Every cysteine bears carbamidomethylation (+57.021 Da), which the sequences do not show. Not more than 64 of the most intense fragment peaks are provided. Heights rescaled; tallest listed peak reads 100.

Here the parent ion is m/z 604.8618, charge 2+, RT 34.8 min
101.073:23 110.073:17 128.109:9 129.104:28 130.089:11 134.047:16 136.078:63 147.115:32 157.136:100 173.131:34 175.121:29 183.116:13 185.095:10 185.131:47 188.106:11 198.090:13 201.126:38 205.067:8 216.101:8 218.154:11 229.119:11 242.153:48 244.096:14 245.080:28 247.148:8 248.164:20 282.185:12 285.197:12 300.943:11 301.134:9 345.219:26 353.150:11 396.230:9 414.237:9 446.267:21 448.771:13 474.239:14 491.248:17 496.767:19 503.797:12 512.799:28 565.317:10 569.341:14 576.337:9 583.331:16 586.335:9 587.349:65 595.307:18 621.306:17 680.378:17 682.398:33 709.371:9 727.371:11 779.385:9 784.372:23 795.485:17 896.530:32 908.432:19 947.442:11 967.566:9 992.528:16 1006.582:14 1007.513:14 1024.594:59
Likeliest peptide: ALGATIVHTPTK (confidence 99%)
Formula: C54H93N15O16; Calculated monoisotopic mass: 1207.6925 Da; Precursor mass error: +13.7 ppm; Backbone bonds with an ion: 11 of 11; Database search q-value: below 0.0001; Residues whose order the peaks leave open: none
Ions assigned:
157.136  a(2)
1024.594  y(10)
242.153  b(3)
185.131  b(2)
682.398  y(6)
147.115  y(1)
896.530  y(8)
512.799  y(10)++
129.104  y(1)-H2O
345.219  y(3)
446.267  y(4)
248.164  y(2)
110.073  imm H
795.485  y(7)
583.331  y(5)
1006.582  y(10)-H2O
569.341  y(11)++
448.771  y(8)++
503.797  y(10)-H2O++
130.089  y(1)-NH3
565.317  y(5)-H2O
396.230  b(5)-H2O
414.237  b(5)
967.566  y(9)

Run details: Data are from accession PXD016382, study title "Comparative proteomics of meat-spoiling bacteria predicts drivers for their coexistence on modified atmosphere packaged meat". Sample conditions: material: bacterial cells; medium: meat simulation medium; time: exponential growth phase. Proteins were subjected to digestion with trypsin. Instrument and fragmentation method: Q Exactive HF-X, HCD.